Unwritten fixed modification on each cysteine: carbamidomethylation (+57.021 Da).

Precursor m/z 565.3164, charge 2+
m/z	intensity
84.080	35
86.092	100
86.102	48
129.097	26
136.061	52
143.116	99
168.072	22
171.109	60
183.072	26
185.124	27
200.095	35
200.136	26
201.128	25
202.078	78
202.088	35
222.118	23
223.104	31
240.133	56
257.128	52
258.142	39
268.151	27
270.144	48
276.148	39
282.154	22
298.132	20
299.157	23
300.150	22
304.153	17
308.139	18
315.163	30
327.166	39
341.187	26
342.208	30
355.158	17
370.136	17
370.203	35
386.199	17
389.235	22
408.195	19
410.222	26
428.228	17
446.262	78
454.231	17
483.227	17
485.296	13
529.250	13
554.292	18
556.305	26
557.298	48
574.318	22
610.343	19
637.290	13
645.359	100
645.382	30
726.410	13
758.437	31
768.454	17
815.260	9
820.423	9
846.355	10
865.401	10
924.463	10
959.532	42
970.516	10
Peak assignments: 389.235 is y3; 446.262 is y4; 574.318 is y5; 645.359 is y6; 758.437 is y7; 959.532 is y9; 171.109 is b2; 258.142 is b3; 556.305 is b6; 557.298 is y5-NH3; 428.228 is y8-NH3++; 240.133 is b3-H2O; 355.158 is b4-NH3; 143.116 is a2; 315.163 is int(LSN); 386.199 is int(SNIA); 84.080 is imm. K-NH3
Peptide: GLSNIAQGLEK 0.99
Formula: C48H84N14O17; Theoretical neutral mass: 1128.6139 Da; Share of listed intensity explained: 37%; Cleavages seen: 7 of 10; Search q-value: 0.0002; From protein: GDP-mannose 4,6-dehydratase (gmd, Q5KQY5); Residues: 215-225; Observed mass: 1128.618 Da; Residues whose order the peaks leave open: G1-L2, L9-K11

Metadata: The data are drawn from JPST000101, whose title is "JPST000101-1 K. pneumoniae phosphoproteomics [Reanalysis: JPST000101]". Biological source: Klebsiella pneumoniae. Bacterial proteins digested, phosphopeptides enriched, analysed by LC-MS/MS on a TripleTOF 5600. Proteolysis was carried out with trypsin. MS instrument: TripleTOF 5600.